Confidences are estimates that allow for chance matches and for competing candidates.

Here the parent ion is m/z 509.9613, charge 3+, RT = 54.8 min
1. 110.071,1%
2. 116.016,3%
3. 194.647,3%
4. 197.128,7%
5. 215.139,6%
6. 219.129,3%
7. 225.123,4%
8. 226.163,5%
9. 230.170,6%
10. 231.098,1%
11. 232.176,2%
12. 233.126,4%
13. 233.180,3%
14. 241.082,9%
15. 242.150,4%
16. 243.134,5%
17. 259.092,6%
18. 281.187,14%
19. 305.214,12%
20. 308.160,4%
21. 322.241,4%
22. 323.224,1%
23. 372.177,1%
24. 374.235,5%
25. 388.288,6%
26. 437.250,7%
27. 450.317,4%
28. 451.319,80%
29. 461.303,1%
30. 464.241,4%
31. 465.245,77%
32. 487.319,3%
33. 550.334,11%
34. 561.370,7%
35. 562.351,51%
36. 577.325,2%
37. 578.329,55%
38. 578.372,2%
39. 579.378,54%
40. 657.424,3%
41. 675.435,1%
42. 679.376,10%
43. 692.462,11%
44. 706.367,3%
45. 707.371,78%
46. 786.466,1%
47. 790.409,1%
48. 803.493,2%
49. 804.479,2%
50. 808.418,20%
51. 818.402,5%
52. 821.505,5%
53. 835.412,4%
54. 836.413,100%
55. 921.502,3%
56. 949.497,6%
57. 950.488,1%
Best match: (+304.21)-C(+57.02)LEELQK(+304.21)
Chance of being right: 0.99
Competing matches: n/a
Modifications: a TMTpro tag on the N-terminus, carbamidomethylation on C1 and a TMTpro tag on K7
Calculated monoisotopic mass: 1526.8624 Da
Error: -0.2 ppm
Bonds covered: 6 of 6
Organism: Rattus norvegicus
Precursor neutral mass: 1526.862 Da
Order not fixed by the main ion series: none
Interpreted peaks:
1. 110.071,1% [?]
2. 116.016,3% [?]
3. 194.647,3% [?]
4. 197.128,7% [?]
5. 215.139,6% [int(LE-CO)]
6. 219.129,3% [?]
7. 225.123,4% [int(LE-H2O)]
8. 226.163,5% [y1 2+]
9. 230.170,6% [?]
10. 231.098,1% [int(EE-CO)]
11. 232.176,2% [?]
12. 233.126,4% [?]
13. 233.180,3% [?]
14. 241.082,9% [int(EE-H2O)]
15. 242.150,4% [int(LQ)]
16. 243.134,5% [int(LE)]
17. 259.092,6% [int(EE)]
18. 281.187,14% [?]
19. 305.214,12% [tag ion]
20. 308.160,4% [?]
21. 322.241,4% [?]
22. 323.224,1% [?]
23. 372.177,1% [int(LEE)]
24. 374.235,5% [?]
25. 388.288,6% [?]
26. 437.250,7% [a1]
27. 450.317,4% [?]
28. 451.319,80% [y1]
29. 461.303,1% [?]
30. 464.241,4% [?]
31. 465.245,77% [b1]
32. 487.319,3% [?]
33. 550.334,11% [a2]
34. 561.370,7% [y2-H2O]
35. 562.351,51% [y2-NH3]
36. 577.325,2% [?]
37. 578.329,55% [b2]
38. 578.372,2% [?]
39. 579.378,54% [y2]
40. 657.424,3% [?]
41. 675.435,1% [y3-NH3]
42. 679.376,10% [a3]
43. 692.462,11% [y3]
44. 706.367,3% [?]
45. 707.371,78% [b3]
46. 786.466,1% [?]
47. 790.409,1% [?]
48. 803.493,2% [y4-H2O]
49. 804.479,2% [y4-NH3]
50. 808.418,20% [a4]
51. 818.402,5% [b4-H2O]
52. 821.505,5% [y4]
53. 835.412,4% [?]
54. 836.413,100% [b4]
55. 921.502,3% [a5]
56. 949.497,6% [b5]
57. 950.488,1% [?]

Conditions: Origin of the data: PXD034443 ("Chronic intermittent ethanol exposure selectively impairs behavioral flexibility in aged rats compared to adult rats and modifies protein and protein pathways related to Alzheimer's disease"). Taxonomy: Rattus norvegicus. Experimental condition: material: hippocampus; time: young adult (8 weeks old at start); tmt mix: ethanol gavage and water gavage rats; fraction: 24. Digested with trypsin. Instrument | Q Exactive HF.